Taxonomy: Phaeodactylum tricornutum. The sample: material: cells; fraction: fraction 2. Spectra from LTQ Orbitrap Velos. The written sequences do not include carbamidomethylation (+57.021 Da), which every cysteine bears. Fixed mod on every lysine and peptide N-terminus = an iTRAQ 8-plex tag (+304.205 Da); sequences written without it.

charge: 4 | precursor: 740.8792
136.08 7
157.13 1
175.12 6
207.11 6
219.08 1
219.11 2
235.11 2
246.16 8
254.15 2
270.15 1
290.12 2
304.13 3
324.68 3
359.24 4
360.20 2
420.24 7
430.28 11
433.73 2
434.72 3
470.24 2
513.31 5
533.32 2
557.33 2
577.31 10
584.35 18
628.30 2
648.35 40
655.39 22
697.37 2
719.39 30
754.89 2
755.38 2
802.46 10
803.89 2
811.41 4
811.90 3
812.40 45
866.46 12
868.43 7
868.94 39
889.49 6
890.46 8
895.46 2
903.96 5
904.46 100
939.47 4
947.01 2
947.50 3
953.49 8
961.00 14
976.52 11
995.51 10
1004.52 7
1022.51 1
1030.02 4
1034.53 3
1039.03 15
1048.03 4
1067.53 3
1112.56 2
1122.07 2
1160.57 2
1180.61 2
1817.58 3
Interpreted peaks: 136.08 imm. Y | 175.12 y1 | 207.11 SF-CO internal | 219.08 AM(+15.99) internal | 219.11 FA internal | 235.11 SF internal | 246.16 y2 | 290.12 AAM(+15.99) internal | 324.68 y6 2+ | 359.24 y3 | 360.20 y7 2+ | 420.24 b1 | 430.28 y4 | 433.73 y8 2+ | 513.31 y5-CH4SO | 533.32 b2 | 577.31 y5 | 584.35 y6-CH4SO | 648.35 b3 | 655.39 y7-CH4SO | 697.37 b10 2+ | 719.39 y7 | 754.89 b11 2+ | 755.38 b11 2+ isotope | 802.46 y8-CH4SO | 803.89 b12-NH3 2+ | 811.41 b4 | 812.40 b12 2+ | 866.46 y8 | 868.43 b5 | 868.94 b13 2+ | 889.49 y9-CH4SO | 895.46 b14-H2O 2+ | 904.46 b14 2+ | 939.47 b6 | 947.50 y18 2+ | 953.49 y9 | 961.00 b15 2+ | 976.52 y10-CH4SO | 995.51 b16-H2O 2+ | 1004.52 b16 2+ | 1022.51 y10-H2O | 1039.03 b17-H2O 2+ | 1048.03 b17 2+ | 1067.53 b7 | 1112.56 b18-H2O 2+ | 1180.61 b8
Peptide call: DLDYGAQLGRDDLAISSFAAM(+15.99)AIAR 0.99
Mass error: -4.7 ppm | Share of listed intensity explained: 92% | Backbone bonds with an ion: 23 of 24 | Observed mass: 2959.488 Da | Residues whose order the peaks leave open: G9-R10